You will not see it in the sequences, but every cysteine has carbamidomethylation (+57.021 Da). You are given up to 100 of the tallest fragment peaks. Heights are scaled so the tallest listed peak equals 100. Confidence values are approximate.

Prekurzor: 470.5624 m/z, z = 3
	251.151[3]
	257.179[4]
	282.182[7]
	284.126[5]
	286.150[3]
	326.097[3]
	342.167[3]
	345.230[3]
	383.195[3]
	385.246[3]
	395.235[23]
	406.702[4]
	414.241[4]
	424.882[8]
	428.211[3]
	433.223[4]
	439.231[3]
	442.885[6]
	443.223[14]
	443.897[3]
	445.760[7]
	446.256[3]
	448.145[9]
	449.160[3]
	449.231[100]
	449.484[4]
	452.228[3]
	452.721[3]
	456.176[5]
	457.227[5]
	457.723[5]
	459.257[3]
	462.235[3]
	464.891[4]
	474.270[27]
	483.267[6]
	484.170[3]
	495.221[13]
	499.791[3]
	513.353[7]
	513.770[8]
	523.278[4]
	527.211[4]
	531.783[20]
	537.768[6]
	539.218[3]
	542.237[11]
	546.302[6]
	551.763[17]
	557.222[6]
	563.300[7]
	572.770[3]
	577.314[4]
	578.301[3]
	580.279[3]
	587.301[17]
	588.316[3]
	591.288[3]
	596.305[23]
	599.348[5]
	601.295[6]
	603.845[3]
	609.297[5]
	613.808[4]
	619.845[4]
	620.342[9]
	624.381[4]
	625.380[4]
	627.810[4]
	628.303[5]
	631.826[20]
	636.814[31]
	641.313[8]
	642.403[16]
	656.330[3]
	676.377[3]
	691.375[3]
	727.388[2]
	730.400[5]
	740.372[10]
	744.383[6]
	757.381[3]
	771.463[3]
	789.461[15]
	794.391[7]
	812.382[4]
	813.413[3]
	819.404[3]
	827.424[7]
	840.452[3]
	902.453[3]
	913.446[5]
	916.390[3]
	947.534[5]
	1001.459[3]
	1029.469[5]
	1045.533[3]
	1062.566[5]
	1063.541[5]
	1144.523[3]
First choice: M(ox)AEDGTFERLPK (0.99)
Modifications: oxidation on M1; Molecular formula: C60H96N16O21S; Calculated monoisotopic mass: 1408.6657 Da; Share of listed intensity explained: 46%; Bond coverage: 8 of 11; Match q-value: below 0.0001; Protein match: Small ribosomal subunit protein uS2 (rpsB, Q1D1H9); Residues: 123-134; Taxon: Myxococcus xanthus; Measured neutral mass: 1408.665 Da
Peak labels: 257.179 y4++, 284.126 b3-CH4SO, 395.235 y6++, 433.223 internal-FER, 445.760 y7++, 449.231 p-CH4SO+++, 456.176 b5-CH4SO, 464.891 p-NH3+++, 474.270 y8++, 513.353 y4, 523.278 y9-NH3++, 531.783 y9++, 546.302 internal-FERL, 557.222 b6-CH4SO, 587.301 y10-H2O++, 596.305 y10++, 624.381 y5-H2O, 631.826 y11++, 642.403 y5, 771.463 y6-H2O, 789.461 y6, 947.534 y8, 1045.533 y9-NH3, 1062.566 y9

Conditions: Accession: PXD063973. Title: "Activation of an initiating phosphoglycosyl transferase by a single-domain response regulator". Sample source (organism): Myxococcus xanthus DK 1622. Conditions of this sample: strain: DK1622 background; material: cells. The protein sample was treated with trypsin for digestion. Peptides were fragmented with HCD and the spectra were recorded on Orbitrap Exploris 480.